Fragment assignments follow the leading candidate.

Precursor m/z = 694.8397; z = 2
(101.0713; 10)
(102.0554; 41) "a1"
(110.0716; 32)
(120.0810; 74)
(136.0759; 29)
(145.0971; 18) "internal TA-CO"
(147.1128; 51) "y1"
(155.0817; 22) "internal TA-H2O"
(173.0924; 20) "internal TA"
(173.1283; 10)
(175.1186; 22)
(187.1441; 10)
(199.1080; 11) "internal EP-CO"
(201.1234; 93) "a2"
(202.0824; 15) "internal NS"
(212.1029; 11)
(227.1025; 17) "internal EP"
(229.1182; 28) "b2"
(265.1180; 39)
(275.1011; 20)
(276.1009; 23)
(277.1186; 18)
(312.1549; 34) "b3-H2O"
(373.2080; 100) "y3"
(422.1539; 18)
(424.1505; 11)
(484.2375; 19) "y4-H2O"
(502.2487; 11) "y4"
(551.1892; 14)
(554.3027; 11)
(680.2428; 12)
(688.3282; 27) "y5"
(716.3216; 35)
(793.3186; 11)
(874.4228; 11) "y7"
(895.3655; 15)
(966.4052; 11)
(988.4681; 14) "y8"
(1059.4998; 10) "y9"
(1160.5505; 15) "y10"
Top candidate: EVTANSVWEPEK
Posterior probability: 99%
Not ruled out: none
Molecular formula: C61H93N15O22
Matched intensity: 56%
Cleavages seen: 8 of 11
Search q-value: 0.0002
Neutral mass: 1387.665 Da
Order not fixed by the main ion series: E1-V2, S6-V7, P10-E11

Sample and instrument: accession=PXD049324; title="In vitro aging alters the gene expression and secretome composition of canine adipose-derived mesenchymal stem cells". Organism of origin: Canis lupus familiaris. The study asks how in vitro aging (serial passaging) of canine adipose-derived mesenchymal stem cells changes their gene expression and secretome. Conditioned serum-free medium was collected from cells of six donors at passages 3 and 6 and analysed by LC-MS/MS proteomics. Cleavage enzyme: trypsin. The peptides were measured on Q Exactive Plus.